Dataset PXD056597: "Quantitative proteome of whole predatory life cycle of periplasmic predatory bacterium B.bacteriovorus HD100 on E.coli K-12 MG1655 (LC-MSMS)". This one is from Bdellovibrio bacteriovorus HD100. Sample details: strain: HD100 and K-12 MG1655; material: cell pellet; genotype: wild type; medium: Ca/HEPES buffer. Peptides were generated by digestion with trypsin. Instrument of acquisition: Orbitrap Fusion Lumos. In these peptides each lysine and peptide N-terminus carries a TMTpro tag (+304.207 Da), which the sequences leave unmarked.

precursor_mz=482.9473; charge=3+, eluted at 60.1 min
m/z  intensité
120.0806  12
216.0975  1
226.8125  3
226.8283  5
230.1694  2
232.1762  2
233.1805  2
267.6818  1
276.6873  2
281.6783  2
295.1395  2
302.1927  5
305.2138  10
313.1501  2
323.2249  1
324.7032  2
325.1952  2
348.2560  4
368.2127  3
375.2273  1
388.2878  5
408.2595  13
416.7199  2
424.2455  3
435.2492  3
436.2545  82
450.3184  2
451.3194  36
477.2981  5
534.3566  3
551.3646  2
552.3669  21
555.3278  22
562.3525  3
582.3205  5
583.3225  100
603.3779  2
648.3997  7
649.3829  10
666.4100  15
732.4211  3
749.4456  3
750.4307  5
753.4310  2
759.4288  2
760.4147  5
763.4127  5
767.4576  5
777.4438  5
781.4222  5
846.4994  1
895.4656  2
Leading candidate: MFPTNTK
How sure: confident, 99%
Modified residues: only the fixed ones
Chemical formula: C53[13C]14H109N11[15N]4O17S
Precursor mass error: +0.2 ppm
Backbone bonds with an ion: 6 of 6
Labelled peaks: Imm-F 120.0806; TN internal 216.0975; y2-H2O++ 267.6818; y2++ 276.6873; PTN-H2O internal 295.1395; whole tag 305.2138; PTN internal 313.1501; y3-H2O++ 324.7032; y3-NH3++ 325.1952; y4-H2O++ 375.2273; a1 408.2595; y5-NH3++ 424.2455; b1 436.2545; y1 451.3194; y2-H2O 534.3566; y2 552.3669; a2 555.3278; b2 583.3225; y3-H2O 648.3997; y3-NH3 649.3829; y3 666.4100; y4-H2O 749.4456; y4-NH3 750.4307; a4 753.4310; b4-H2O 763.4127; y4 767.4576; b4 781.4222; y5-H2O 846.4994; b5 895.4656